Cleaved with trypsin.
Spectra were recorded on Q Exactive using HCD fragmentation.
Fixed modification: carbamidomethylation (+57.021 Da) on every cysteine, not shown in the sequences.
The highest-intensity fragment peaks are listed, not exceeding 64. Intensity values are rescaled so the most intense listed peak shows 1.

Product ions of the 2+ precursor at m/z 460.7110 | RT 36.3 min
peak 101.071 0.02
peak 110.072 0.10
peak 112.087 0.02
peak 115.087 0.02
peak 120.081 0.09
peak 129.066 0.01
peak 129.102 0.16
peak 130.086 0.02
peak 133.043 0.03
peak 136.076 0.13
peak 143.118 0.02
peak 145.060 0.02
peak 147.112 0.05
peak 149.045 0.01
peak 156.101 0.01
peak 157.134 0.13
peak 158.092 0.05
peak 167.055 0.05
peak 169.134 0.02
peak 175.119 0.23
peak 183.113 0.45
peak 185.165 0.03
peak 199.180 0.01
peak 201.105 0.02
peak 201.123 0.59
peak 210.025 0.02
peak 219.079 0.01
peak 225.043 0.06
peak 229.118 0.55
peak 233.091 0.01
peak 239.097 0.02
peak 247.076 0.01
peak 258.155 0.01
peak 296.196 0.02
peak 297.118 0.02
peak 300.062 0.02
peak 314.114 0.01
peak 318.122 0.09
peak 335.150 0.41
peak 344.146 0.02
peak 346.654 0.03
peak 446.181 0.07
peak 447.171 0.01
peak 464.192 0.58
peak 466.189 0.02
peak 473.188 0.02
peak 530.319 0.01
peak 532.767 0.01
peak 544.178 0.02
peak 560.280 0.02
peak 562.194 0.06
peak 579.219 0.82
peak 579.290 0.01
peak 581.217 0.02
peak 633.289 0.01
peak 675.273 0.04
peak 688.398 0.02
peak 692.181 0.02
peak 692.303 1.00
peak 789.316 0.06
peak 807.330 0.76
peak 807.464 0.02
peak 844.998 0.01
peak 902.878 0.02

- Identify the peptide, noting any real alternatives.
  1. LDIDECR (almost certain)

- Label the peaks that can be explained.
  175.119 y1, 335.150 y2, 464.192 y3, 579.219 y4, 692.303 y5, 346.654 y5²⁺, 807.330 y6, 229.118 b2, 158.092 y1-NH3, 318.122 y2-NH3, 446.181 y3-H2O, 562.194 y4-NH3, 675.273 y5-NH3, 789.316 y6-H2O, 201.123 a2, 344.146 internal DID, 473.188 internal DIDE, 112.087 Imm-R-NH3, 133.043 Imm-C(cam)

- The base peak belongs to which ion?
  The peak at m/z 692.303 is assigned to y5, which represents the last 5 residues (IDECR), charge 1+.

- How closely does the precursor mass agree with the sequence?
  The calculated value is m/z 460.7107, and the resulting error is +0.6 ppm.